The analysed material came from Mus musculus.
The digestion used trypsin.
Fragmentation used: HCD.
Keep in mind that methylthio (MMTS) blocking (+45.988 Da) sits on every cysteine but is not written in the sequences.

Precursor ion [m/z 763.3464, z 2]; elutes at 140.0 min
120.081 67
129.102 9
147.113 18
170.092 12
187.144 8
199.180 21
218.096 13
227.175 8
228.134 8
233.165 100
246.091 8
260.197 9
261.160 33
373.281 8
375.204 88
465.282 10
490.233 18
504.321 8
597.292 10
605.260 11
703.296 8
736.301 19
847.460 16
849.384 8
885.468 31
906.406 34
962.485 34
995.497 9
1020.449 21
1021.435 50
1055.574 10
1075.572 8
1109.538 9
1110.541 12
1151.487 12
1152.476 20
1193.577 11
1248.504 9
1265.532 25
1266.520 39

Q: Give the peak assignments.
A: 147.11 [y1 +K]; 490.23 [y4 +DPM]; 605.26 [y5 +D]; 736.30 [y6 +M]; 849.38 [y7 +L]; 906.41 [y8 +G]; 1020.45 [y9 +N]; 1265.53 [y11 +NM]; 261.16 [b2 +FI]; 375.20 [b3 +N]; 1151.49 [b10]; 129.10 [y1-H2O]; 1248.50 [y11-NH3]; 233.17 [a2]; 218.10 [NM-CO internal]; 228.13 [IN internal]; 246.09 [NM internal]; 120.08 [imm(F)]

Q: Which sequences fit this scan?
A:
#1 FINMNGLMDDPMK 99%

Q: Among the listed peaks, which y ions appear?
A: y1, y4, y5, y6, y7, y8, y9 and y11.

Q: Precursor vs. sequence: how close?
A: The expected m/z is 763.3460, making the error +0.5 ppm.

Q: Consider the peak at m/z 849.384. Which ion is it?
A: The ion observed at m/z 849.384 is y7. It represents the last 7 residues (LMDDPMK), charge 1+.

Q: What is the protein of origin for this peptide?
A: Nuclear receptor corepressor 2 (Ncor2, Q9WU42), residues 409 to 421.